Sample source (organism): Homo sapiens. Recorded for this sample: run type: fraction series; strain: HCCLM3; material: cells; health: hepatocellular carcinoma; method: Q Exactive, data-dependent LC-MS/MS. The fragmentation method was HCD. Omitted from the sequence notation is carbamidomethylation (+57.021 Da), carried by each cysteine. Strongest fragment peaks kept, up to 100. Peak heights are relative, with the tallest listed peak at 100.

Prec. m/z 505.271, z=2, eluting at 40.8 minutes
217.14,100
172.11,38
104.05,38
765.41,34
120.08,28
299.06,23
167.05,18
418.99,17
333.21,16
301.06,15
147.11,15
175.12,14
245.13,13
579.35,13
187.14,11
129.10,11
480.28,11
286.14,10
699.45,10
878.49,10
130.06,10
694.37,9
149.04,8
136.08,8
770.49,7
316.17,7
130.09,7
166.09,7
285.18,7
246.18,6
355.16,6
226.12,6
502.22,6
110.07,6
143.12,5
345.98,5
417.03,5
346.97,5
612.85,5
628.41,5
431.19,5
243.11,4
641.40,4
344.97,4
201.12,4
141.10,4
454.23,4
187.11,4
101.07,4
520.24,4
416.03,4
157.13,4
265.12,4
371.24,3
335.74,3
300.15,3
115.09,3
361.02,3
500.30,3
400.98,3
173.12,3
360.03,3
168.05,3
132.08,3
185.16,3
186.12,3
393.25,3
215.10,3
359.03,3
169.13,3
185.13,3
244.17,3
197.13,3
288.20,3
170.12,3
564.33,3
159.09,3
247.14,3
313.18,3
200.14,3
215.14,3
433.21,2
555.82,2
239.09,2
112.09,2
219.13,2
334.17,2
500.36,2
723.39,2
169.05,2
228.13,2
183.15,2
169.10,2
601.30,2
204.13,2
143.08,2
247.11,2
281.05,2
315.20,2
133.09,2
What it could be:
* MLADVFSVK (99%)
Modifications: none; Monoisotopic mass: 1008.5314 Da; Explained intensity: 48%; Protein match: Translin-associated protein X (TSNAX, Q99598)
Identified fragments: 104.05 -> immonium M, 120.08 -> immonium F, 129.10 -> y1-H2O+, 130.09 -> y1-NH3+, 147.11 -> y1+, 157.13 -> int(LA-CO), 169.10 -> int(SV-H2O), 185.13 -> int(LA), 187.11 -> int(SV), 215.10 -> int(DV), 217.14 -> a2+, 245.13 -> b2+, 246.18 -> y2+, 247.14 -> int(VF), 286.14 -> int(ADV), 300.15 -> int(LAD), 315.20 -> y3-H2O+, 316.17 -> b3+, 333.21 -> y3+, 334.17 -> int(VFS), 431.19 -> b4+, 433.21 -> int(ADVF), 480.28 -> y4+, 579.35 -> y5+, 694.37 -> y6+, 765.41 -> y7+, 878.49 -> y8+